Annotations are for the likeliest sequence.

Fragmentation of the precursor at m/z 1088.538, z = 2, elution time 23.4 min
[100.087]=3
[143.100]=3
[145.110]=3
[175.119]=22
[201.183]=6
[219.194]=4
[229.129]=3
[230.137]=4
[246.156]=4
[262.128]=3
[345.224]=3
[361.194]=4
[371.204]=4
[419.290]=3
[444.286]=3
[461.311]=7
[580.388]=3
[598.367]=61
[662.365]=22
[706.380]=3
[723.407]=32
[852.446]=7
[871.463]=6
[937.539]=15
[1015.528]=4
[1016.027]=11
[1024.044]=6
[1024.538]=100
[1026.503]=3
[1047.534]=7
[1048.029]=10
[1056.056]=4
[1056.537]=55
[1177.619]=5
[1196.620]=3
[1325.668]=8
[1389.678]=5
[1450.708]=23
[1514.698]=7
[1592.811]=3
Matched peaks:
y1 +R 175.119
y2 +A 246.156
y3 +V 345.224
y6 +GIM[+15.9949] 662.365
b1 +[+304.2054]-R 461.311
b3 +FD 723.407
b4 +E 852.446
b10 1514.698
y2-NH3 229.129
y6-CH4SO 598.367
y9-CH4SO 871.463
b3-NH3 706.380
b7-CH4SO 1177.619
b10-CH4SO 1450.708
a2 580.388
precursor-CH4SO++ 1056.537
Peptide: [+304.2054]-RFDEIM[+15.9949]EASDGIM[+15.9949]VAR
Match probability: 0.90
Alternatives: none
Modified residues: an iTRAQ 8-plex tag on the N-terminus, oxidation on M6 and oxidation on M13; Theoretical neutral mass: 2175.0607 Da; Backbone bonds with an ion: 7 of 15; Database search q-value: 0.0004

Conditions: The sample analysed here came from Acanthochromis polyacanthus. Sample conditions: material: whole brain; time: juvenile, 5 weeks old; extract: protein, tryptic peptides, SCX fractionated; mixed channels: control and elevated CO2 (short-term, long-term, inter-generational) for sensitive and tolerant parental phenotypes. Cleaved with trypsin. Recorded on Q Exactive HF.